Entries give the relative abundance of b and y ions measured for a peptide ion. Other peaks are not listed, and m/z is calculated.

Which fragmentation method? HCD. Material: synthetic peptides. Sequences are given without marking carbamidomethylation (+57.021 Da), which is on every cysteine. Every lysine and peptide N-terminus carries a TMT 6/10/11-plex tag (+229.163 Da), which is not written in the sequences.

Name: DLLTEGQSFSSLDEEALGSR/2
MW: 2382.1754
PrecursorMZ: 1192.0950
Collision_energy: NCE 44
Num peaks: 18
175.119 15 y1
262.151 2 y2
319.172 6 y3
345.197 100 b1
432.257 4 y4
458.281 45 b2
503.294 15 y5
571.365 26 b3
632.336 11 y6
672.413 12 b4
761.379 28 y7
801.456 10 b5
858.477 7 b6
876.406 3 y8
986.536 5 b7
989.490 2 y9
1076.522 2 y10
1310.622 3 y12

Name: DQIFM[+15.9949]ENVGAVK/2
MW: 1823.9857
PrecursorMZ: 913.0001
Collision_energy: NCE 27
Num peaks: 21
345.197 49 b1
376.276 100 y1
473.256 31 b2
475.344 33 y2
546.381 14 y3
586.340 54 b3
603.403 62 y4
702.471 15 y5
733.408 29 b4
816.514 30 y6
945.557 18 y7
1009.486 12 b6
1092.592 9 y8
1123.529 8 b7
1222.598 11 b8
1239.661 16 y9
1279.619 3 b9
1350.656 8 b10
1352.745 4 y10
1449.724 12 b11
1480.803 6 y11

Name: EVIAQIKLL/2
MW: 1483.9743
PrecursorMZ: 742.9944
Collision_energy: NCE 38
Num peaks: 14
359.213 100 b1
458.281 90 b2
571.365 65 b3
602.444 50 y3
620.905 95 b7^2+
642.402 45 b4
677.447 45 b8^2+
715.528 30 y4
770.461 70 b5
843.586 20 y5
883.545 35 b6
914.624 50 y6
1027.708 30 y7
1126.776 20 y8